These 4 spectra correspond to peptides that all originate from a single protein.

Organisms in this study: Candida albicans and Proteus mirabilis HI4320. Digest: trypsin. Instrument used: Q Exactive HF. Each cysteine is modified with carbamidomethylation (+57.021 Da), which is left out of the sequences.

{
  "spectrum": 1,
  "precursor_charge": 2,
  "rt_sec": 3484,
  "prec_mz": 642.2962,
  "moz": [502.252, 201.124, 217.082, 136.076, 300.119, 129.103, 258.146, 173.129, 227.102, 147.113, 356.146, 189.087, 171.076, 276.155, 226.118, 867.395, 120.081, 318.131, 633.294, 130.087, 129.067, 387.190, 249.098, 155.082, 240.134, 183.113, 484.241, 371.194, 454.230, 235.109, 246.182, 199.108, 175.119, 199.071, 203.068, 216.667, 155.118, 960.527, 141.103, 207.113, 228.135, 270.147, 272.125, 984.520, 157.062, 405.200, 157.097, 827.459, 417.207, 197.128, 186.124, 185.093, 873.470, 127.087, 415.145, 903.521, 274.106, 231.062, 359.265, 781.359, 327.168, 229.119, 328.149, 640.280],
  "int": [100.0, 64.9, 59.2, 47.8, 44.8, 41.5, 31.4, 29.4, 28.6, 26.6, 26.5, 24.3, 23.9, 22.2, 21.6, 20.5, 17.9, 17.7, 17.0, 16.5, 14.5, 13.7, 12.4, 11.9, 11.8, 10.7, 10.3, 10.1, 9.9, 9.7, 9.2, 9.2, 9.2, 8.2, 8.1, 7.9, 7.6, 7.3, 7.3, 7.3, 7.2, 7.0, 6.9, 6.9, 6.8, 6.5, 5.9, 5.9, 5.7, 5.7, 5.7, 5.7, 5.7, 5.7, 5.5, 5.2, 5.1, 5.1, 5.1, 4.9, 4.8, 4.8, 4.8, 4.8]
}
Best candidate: TDTVSFMPEEK, 99%
Assignments:
  147.113 y1
  276.155 y2
  405.200 y3
  502.252 y4
  633.294 y5
  867.395 y7
  217.082 b2
  318.131 b3
  129.103 y1-H2O
  130.087 y1-NH3
  258.146 y2-H2O
  387.190 y3-H2O
  484.241 y4-H2O
  199.071 b2-H2O
  300.119 b3-H2O
  189.087 a2
  173.129 internal TV-CO
  183.113 internal TV-H2O
  199.108 internal PE-CO
  201.124 internal TV
  207.113 internal SF-CO
  227.102 internal PE
  235.109 internal SF
  356.146 internal PEE
  120.081 immonium F

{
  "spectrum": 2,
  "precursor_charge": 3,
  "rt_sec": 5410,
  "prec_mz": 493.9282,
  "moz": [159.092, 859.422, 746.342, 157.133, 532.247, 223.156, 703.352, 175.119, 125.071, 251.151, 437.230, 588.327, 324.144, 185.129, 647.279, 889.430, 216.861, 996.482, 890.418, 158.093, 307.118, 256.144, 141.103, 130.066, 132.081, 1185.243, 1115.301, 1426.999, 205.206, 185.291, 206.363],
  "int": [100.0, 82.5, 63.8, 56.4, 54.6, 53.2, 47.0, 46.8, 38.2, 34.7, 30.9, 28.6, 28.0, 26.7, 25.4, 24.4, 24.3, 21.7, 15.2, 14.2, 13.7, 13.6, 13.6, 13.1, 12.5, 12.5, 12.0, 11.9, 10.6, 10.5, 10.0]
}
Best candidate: LALWHLVDNNER, 99%
Assignments:
  175.119 y1
  532.247 y4
  647.279 y5
  324.144 y5²⁺
  746.342 y6
  859.422 y7
  996.482 y8
  185.129 b2
  158.093 y1-NH3
  157.133 a2
  223.156 internal HL-CO
  251.151 internal HL
  437.230 internal LWH
  159.092 immonium W

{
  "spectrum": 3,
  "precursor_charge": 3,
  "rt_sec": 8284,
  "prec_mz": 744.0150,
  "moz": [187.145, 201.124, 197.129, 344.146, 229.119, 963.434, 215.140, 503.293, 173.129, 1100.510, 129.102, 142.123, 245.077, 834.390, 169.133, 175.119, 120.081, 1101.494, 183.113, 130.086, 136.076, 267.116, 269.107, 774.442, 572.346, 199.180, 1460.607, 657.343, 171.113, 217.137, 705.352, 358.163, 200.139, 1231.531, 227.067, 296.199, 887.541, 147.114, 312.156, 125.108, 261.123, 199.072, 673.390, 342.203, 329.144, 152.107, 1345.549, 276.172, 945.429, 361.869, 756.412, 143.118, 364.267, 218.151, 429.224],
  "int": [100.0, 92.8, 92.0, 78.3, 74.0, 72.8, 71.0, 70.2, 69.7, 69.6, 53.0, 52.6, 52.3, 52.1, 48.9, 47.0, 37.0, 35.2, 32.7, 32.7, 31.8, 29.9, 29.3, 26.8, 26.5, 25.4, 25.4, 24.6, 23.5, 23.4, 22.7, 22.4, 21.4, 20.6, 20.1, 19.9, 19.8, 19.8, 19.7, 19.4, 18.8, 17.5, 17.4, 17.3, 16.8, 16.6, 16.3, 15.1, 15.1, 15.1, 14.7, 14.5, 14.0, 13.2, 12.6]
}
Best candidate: LTVEDIVDNMHEESDTNIR, 99%
Assignments:
  175.119 y1
  503.293 y4
  705.352 y6
  834.390 y7
  963.434 y8
  1100.510 y9
  1231.531 y10
  1460.607 y12
  215.140 b2
  945.429 y8-H2O
  197.129 b2-H2O
  296.199 b3-H2O
  187.145 a2
  329.144 internal VDN
  344.146 internal VED
  358.163 internal EDI

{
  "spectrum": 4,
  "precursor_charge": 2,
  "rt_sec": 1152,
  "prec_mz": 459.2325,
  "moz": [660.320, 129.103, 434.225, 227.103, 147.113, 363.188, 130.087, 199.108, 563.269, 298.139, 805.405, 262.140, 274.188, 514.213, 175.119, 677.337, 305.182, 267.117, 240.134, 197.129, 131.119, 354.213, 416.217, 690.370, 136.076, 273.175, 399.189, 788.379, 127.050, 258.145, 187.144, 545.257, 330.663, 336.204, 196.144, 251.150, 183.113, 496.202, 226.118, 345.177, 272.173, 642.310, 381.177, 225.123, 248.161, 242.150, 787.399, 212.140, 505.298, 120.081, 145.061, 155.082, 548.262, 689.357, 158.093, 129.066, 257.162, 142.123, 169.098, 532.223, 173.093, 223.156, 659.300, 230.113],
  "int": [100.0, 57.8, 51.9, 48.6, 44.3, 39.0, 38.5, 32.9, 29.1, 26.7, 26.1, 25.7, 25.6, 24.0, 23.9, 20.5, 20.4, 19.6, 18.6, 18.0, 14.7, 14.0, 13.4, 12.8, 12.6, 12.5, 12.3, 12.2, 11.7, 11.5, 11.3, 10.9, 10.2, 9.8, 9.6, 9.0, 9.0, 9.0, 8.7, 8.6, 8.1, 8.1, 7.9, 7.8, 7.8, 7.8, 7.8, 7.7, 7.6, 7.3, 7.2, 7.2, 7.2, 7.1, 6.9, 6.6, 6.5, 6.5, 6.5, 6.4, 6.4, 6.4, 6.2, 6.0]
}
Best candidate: GSIPEATDK, 99%
Assignments:
  147.113 y1
  262.140 y2
  363.188 y3
  434.225 y4
  563.269 y5
  660.320 y6
  330.663 y6²⁺
  145.061 b2
  258.145 b3
  129.103 y1-H2O
  130.087 y1-NH3
  345.177 y3-H2O
  416.217 y4-H2O
  545.257 y5-H2O
  642.310 y6-H2O
  127.050 b2-H2O
  240.134 b3-H2O
  298.139 internal PEA
  399.189 internal PEAT
  514.213 internal PEATD

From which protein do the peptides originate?
Magnesium transporter MgtE (PMI1580, B4EY94, Proteus mirabilis).

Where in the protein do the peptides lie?
LALWHLVDNNER (89-100), GSIPEATDK (202-210), TDTVSFMPEEK (244-254), LTVEDIVDNMHEESDTNIR (283-301).

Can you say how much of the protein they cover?
Coverage by residue: 51 of 487 (10%).